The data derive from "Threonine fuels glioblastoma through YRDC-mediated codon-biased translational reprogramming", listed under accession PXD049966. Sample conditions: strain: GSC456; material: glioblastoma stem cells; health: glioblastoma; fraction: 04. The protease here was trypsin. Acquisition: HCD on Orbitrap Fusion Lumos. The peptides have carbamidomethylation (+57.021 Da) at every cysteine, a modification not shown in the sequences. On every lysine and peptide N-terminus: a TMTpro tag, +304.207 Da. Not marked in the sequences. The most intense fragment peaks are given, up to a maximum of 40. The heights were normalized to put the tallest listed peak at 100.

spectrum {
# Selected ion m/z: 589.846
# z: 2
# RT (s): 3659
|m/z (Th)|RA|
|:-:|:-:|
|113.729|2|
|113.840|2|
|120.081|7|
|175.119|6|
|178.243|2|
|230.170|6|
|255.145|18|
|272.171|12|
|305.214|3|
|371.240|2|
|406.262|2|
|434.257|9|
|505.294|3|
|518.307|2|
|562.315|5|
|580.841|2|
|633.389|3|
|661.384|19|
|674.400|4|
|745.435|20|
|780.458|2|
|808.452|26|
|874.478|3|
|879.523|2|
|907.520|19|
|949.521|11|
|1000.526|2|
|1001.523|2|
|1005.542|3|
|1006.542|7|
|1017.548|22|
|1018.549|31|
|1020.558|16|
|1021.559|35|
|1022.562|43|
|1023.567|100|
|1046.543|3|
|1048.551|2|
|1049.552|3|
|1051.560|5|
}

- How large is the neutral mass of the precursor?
  Result 1177.677 Da; calc: (m/z − 1.00728) × 2.

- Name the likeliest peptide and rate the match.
  EAGVFVPR 0.99

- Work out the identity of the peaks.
  y1 = 175.119; y2 = 272.171; y3 = 371.240; y4 = 518.307; y6 = 674.400; y7 = 745.435; b1 = 434.257; b2 = 505.294; b3 = 562.315; b4 = 661.384; b5 = 808.452; b6 = 907.520; y2-17 = 255.145; a1 = 406.262; a4 = 633.389; a5 = 780.458; a6 = 879.523; p-18^2+ = 580.841; immonium F = 120.081; intact tag = 305.214

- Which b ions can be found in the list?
  b1, b2, b3, b4, b5 and b6.